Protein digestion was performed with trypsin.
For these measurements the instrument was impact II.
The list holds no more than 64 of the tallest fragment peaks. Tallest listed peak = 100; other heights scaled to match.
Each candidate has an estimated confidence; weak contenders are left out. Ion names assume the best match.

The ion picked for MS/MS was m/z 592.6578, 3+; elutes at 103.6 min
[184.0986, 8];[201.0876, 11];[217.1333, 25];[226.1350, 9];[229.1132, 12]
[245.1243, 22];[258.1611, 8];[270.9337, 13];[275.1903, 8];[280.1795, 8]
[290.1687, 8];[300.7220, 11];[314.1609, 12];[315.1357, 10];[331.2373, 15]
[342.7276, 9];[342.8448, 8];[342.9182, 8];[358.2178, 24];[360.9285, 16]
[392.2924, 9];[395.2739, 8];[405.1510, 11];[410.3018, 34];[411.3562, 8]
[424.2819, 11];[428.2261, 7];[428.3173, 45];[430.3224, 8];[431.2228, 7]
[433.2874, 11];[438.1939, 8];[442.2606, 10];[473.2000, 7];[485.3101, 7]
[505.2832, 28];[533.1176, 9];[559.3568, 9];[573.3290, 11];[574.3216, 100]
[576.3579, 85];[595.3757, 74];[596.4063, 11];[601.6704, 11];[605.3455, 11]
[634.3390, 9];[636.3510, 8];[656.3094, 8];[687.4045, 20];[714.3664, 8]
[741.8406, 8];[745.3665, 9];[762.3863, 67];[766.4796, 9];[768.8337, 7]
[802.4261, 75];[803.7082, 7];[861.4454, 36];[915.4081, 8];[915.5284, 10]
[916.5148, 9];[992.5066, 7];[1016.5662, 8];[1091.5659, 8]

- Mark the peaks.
  331.2373 y3 +AIK; 574.3216 y6 +GGE; 687.4045 y7 +L; 802.4261 y8 +D; 915.5284 y9 +I; 636.3510 y12²⁺ +QEV; 245.1243 b2 +PF; 358.2178 b3 +I; 505.2832 b4 +F; 762.3863 b6 +QE; 861.4454 b7 +V; 442.2606 y4-H2O; 745.3665 b6-NH3; 217.1333 a2; 201.0876 internal-EA

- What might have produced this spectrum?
  PFIFQEVIDLGGEAIK
Estimated probability: 99%

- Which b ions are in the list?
  b2, b3, b4, b6 and b7.

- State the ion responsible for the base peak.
  The peak at m/z 574.3216 is y6: the last 6 residues (GGEAIK), charge 1+.